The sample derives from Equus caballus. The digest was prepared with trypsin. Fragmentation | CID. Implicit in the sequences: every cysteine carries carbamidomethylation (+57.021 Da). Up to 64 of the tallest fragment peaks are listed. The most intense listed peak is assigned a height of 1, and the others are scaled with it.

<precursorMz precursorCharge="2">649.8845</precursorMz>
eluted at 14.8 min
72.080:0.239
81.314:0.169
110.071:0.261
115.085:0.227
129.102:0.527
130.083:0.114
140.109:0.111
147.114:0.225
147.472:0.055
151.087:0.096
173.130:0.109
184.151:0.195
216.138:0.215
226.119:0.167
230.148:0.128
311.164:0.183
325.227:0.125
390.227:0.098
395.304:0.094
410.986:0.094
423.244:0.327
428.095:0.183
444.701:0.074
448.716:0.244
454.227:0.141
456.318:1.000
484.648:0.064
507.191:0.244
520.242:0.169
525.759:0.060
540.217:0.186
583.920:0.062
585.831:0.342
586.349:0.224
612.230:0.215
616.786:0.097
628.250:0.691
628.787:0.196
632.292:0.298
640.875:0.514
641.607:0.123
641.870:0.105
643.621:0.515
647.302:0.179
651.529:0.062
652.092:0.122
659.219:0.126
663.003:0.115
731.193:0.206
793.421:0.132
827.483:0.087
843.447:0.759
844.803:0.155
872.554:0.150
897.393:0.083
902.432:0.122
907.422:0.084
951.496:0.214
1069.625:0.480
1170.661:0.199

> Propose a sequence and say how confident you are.
KTLLPQLDKDK (98%)

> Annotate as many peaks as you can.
[(147.114, "y1"), (390.227, "y3"), (843.447, "y7"), (1069.625, "y9"), (1170.661, "y10"), (585.831, "y10²⁺"), (230.148, "b2"), (456.318, "b4"), (129.102, "y1-H2O"), (130.083, "y1-NH3"), (325.227, "b3-H2O"), (640.875, "prec-H2O²⁺"), (454.227, "int(PQLD)")]

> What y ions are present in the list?
y1, y3, y7, y9 and y10.

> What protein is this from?
IQ domain-containing protein N (A0A9L0S995), residues 45 to 55; number of other genes with the same peptide: 4.

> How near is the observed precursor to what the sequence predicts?
Error in ppm: -4.7 (calculated m/z 649.8876).

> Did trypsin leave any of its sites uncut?
Count: 2. Location: after K1 and K9.